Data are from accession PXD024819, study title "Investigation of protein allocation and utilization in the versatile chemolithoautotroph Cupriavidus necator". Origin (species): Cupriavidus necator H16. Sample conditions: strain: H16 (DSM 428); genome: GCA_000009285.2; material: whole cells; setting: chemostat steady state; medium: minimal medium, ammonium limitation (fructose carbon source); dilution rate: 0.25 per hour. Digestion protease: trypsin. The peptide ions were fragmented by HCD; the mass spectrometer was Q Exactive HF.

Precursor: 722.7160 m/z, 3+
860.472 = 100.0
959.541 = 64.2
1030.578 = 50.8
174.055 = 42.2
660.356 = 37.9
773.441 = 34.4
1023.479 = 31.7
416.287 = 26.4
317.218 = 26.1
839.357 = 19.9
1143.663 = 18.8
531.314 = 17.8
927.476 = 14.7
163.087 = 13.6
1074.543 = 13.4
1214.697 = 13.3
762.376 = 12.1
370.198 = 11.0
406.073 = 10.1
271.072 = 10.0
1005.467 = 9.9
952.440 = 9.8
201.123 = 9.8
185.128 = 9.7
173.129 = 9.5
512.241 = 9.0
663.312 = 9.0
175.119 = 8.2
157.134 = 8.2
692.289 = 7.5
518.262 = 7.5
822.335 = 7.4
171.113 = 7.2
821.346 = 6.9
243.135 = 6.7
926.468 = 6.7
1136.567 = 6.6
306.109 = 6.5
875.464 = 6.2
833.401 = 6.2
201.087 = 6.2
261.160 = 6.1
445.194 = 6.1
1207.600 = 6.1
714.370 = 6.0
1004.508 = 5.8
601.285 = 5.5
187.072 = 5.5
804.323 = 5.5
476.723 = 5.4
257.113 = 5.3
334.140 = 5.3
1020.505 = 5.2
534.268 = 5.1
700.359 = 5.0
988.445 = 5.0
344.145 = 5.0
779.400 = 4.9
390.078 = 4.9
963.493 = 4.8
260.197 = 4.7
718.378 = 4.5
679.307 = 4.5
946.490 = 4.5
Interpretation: W(kyn)DSLGEFLALAVSLEDVGIK (prob. 0.90)
Mass error: +0.3 ppm
Share of listed intensity explained: 69%
Bond coverage: 14 of 19
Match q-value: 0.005
Protein match: Isocitrate dehydrogenase [NADP] (icd2, Q0JZW1)
Precursor neutral mass: 2165.126 Da
Order not fixed by the main ion series: W1-D2, S3-E6, I19-K20
Assignments: 157.134 (int(LA-CO)) | 163.087 (a1) | 171.113 (int(LG)) | 173.129 (int(SL-CO)) | 185.128 (int(LA)) | 187.072 (int(GE)) | 201.123 (int(SL)) | 243.135 (int(LE)) | 260.197 (y2) | 261.160 (int(FL)) | 306.109 (b2) | 317.218 (y3) | 334.140 (int(GEF)) | 344.145 (int(EDV)) | 416.287 (y4) | 445.194 (int(SLED)) | 531.314 (y5) | 660.356 (y6) | 692.289 (b6) | 773.441 (y7) | 821.346 (b7-H2O) | 839.357 (b7) | 860.472 (y8) | 952.440 (b8) | 959.541 (y9) | 1005.467 (b9-H2O) | 1023.479 (b9) | 1030.578 (y10) | 1136.567 (b10) | 1143.663 (y11) | 1207.600 (b11) | 1214.697 (y12)